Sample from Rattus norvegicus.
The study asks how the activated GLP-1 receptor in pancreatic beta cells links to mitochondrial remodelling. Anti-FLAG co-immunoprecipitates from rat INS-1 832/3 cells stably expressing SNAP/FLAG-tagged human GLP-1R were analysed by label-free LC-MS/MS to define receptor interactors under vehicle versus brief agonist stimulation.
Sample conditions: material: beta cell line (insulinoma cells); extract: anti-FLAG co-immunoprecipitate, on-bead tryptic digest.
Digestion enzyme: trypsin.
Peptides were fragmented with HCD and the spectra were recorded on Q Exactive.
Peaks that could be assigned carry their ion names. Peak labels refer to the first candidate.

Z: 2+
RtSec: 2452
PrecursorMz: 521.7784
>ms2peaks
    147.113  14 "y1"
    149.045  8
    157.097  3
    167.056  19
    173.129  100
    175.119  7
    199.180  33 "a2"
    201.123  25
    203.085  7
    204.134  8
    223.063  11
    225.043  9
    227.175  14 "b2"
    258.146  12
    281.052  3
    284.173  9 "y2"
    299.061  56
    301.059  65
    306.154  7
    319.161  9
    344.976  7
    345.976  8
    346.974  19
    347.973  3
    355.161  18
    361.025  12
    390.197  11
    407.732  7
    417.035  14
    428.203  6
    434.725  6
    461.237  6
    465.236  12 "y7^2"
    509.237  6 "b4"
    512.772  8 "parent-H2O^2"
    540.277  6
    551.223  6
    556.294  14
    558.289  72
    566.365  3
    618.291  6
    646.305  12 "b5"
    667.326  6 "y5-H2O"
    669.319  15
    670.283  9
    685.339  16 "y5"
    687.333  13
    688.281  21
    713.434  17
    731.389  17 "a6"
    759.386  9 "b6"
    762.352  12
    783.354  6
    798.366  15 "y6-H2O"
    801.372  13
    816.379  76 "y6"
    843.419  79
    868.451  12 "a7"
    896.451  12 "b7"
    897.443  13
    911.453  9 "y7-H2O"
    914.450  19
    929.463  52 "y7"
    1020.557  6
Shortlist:
- ILMEHIHK, carrying a sodium ion in place of a proton (+21.982 Da) at an undetermined site (prob. 0.90)
Observed mass: 1041.542 Da